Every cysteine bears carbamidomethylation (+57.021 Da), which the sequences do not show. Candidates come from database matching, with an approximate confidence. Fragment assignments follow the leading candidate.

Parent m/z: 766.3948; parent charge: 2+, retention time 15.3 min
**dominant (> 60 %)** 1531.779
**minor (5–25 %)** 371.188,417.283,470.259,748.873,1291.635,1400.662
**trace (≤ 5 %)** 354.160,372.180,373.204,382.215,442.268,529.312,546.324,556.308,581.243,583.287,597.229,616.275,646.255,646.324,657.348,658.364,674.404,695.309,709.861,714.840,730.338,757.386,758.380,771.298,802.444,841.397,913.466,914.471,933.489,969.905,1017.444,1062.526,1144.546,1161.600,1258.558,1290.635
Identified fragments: 1531.779 = precursor, 417.283 = y4, 1400.662 = y12-18, 470.259 = b4, 371.188 = b3, 546.324 = y5, 1062.526 = y9, 709.861 = y12(2+), 1161.600 = y10, 914.471 = y8-17, 913.466 = y8-18, 1290.635 = y11, 657.348 = y6-17, 442.268 = a4, 802.444 = y7, 583.287 = b5-18, 354.160 = b3-17, 730.338 = b6, 1144.546 = y10-17, 757.386 = precursor-18(2+)
Possible sequences:
1. LQEVMEQQEAAKK | 99%
Modified residues: none; Formula: C64H110N18O23S; Precursor error: +2.5 ppm; Backbone bonds with an ion: 7 of 12; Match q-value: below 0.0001; Measured neutral mass: 1530.775 Da; Residues the ladder does not order: M5-E6, A10-K13

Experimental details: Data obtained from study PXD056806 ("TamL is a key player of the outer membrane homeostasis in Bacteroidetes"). The sample under study is from Flavobacterium johnsoniae. Recorded for this sample: medium: CYE medium. The enzyme used for digestion was trypsin. Instrument: timsTOF Pro.